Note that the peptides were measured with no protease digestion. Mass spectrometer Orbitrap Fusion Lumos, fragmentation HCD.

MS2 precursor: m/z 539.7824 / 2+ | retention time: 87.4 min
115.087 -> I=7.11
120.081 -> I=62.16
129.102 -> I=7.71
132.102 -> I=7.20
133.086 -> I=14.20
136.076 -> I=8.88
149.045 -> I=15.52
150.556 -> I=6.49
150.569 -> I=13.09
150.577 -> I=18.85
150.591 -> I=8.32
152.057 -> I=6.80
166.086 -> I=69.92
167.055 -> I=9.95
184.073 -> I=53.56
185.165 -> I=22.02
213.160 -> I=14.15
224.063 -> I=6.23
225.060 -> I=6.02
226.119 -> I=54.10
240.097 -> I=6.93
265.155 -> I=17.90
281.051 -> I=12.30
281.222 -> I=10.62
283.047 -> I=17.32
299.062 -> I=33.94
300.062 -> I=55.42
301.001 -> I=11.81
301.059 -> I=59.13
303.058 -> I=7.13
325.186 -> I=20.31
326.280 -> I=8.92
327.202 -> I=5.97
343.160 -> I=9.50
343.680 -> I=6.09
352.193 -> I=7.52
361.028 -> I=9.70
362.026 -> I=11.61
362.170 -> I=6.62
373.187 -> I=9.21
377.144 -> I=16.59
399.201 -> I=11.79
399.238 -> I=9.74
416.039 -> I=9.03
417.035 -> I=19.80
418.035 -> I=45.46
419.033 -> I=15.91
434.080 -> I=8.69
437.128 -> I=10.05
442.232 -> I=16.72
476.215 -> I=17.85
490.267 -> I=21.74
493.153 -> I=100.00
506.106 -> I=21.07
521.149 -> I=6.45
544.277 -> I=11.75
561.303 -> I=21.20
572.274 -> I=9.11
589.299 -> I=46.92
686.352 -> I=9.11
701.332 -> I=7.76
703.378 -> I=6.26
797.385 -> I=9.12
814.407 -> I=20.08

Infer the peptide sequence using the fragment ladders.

Precursor (2+) at m/z 539.7824: neutral mass 1077.550 Da.

Series: y; read from: C-terminus; start: water plus a proton (19.018):
y1 166.086: +147.068 = F
y2 265.155: +99.069 = V
y4 490.267: +225.112 = a gap that may be P + Q (this step gives no order)
From the final y ion to the full peptide (MH+): 588.29 = a gap (residues unknown)

b ladder as read from the N-terminus, with a proton (1.007) as the base:
b2 213.160: +212.153 = a gap that may be L/I + V (this step gives no order)
b3 327.202: +114.042 = N
b4 442.232: +115.030 = D
b5 589.299: +147.067 = F
b6 686.352: +97.053 = P
b7 814.407: +128.055 = Q
Mass difference, last b ion to MH+ minus H2O: 246.14 = a gap that may be F + V (this step gives no order)

Sequence with mass gaps: (212.153 Da)NDFPQVF.

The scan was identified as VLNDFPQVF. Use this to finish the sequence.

212.153 Da is VL, whose residues add up to 212.152.
Its calculated mass is 1077.549 Da, and the precursor gives 1077.550.

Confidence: 0.99
Assignments:
- 166.086: y(1)+
- 120.081: imm F
- 589.299: b(5)+
- 185.165: a(2)+
- 490.267: y(4)+
- 561.303: a(5)+
- 325.186: int PQV
- 814.407: b(7)+
- 265.155: y(2)+
- 442.232: b(4)+
- 377.144: int NDF
- 213.160: b(2)+
- 343.160: int LND
- 373.187: int FPQ
- 797.385: b(7)-NH3+
- 572.274: b(5)-NH3+
- 686.352: b(6)+
- 327.202: b(3)+